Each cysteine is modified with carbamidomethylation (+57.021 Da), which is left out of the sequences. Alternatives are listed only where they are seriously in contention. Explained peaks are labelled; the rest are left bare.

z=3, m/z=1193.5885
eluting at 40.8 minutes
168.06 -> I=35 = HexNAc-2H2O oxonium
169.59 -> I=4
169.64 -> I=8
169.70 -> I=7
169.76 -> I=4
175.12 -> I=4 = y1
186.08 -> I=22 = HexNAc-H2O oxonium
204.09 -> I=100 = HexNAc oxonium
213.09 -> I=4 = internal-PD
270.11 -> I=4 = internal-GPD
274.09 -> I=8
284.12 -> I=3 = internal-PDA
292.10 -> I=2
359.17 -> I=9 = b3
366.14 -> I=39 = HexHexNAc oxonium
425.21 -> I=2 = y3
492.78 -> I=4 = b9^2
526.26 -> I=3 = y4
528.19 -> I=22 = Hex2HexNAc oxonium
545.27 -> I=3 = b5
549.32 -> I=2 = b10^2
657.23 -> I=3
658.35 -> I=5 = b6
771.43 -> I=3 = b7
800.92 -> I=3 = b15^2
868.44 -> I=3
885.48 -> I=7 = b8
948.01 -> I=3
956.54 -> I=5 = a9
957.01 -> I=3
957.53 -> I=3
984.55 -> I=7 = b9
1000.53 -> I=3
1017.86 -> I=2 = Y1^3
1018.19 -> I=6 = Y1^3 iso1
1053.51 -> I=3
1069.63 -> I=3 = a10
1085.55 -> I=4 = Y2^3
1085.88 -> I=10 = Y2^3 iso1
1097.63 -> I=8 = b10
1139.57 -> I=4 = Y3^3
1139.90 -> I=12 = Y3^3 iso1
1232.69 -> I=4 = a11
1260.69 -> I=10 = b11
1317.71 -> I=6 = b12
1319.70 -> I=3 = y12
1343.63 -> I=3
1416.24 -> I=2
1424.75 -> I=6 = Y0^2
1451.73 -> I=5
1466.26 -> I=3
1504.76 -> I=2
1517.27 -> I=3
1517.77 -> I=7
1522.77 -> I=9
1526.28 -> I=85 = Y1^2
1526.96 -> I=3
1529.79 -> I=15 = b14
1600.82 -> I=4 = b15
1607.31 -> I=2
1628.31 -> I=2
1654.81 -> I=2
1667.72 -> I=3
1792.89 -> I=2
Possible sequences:
#1 RSDSVILNVLYGPDAPTISPLNTSYR plus an N-glycan near 730 Da; its composition is open: 90%

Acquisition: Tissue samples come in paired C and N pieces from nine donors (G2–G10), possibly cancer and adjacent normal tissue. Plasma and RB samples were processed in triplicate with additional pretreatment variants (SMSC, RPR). Protease used: trypsin. Fragmentation used: HCD.